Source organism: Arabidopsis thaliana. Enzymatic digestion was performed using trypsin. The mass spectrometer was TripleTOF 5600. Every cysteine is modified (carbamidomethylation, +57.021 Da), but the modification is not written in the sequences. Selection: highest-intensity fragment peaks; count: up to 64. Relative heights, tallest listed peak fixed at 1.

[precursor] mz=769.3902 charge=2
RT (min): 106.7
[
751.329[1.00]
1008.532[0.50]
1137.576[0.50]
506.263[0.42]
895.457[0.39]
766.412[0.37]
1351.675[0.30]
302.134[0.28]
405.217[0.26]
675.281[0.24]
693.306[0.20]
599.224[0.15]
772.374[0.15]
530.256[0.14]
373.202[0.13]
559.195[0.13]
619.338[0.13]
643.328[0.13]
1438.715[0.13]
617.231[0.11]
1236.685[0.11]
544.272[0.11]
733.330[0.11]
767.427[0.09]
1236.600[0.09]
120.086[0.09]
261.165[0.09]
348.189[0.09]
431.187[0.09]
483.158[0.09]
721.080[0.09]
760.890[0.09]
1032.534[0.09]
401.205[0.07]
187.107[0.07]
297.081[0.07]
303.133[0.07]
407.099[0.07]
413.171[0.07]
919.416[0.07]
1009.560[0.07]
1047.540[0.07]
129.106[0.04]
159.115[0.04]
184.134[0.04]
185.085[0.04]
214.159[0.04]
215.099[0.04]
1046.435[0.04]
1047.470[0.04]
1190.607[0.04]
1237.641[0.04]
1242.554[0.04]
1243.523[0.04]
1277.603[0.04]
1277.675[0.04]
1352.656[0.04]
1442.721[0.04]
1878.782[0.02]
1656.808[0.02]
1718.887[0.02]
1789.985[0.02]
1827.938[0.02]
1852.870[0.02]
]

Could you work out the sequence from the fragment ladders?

Given a precursor m/z of 769.3902 and a charge of 2+, the neutral mass equals 1536.766 Da.

The y ladder begins at 19.018 (water plus a proton) and is read from the C-terminus:
y 348.189: +329.171 = an unresolved gap
y 506.263: +158.074 = a gap consistent with A + S, or G + T
y 619.338: +113.075 = L/I
y 766.412: +147.074 = F
y 895.457: +129.045 = E
y 1008.532: +113.075 = L/I
y 1137.576: +129.044 = E
y 1351.675: +214.099 = a gap consistent with D + V
y 1438.715: +87.040 = S
Intact peptide (MH+) less the final y ion: 99.06 = V

b series, reading in from the N-terminus, initial value a proton (1.007):
b2 187.107: +186.100 = a gap consistent with S + V
b3 302.134: +115.027 = D
b4 401.205: +99.071 = V
b5 530.256: +129.051 = E
b6 643.328: +113.072 = L/I
b7 772.374: +129.046 = E
b9 1032.534: +260.160 = a gap consistent with F + L/I
b11 1190.607: +158.073 = a gap consistent with A + S, or G + T
From the last b ion up to MH+ less water: 329.16 = an unresolved gap

These singly charged ions give only part of the sequence: VSDVELEFL[158.073 Da][329.171 Da]. Any L could be I.

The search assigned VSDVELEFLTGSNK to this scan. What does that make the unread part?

TG weighs 158.069, for the gap of 158.073.
SNK weighs 329.170, for the gap of 329.171.
Its calculated mass is 1536.767 Da, and the precursor gives 1536.766.

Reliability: near certain, 99%
Fragment matches: y9 at 1008.532; y10 at 1137.576; y5 at 506.263; y8 at 895.457; y7 at 766.412; y12 at 1351.675; b3 at 302.134; b7 at 772.374; b5 at 530.256; y6 at 619.338; b6 at 643.328; y13 at 1438.715; y3 at 348.189; parent-NH3++ at 760.890; b9 at 1032.534; b4 at 401.205; b2 at 187.107; a2 at 159.115; b11 at 1190.607; b12 at 1277.603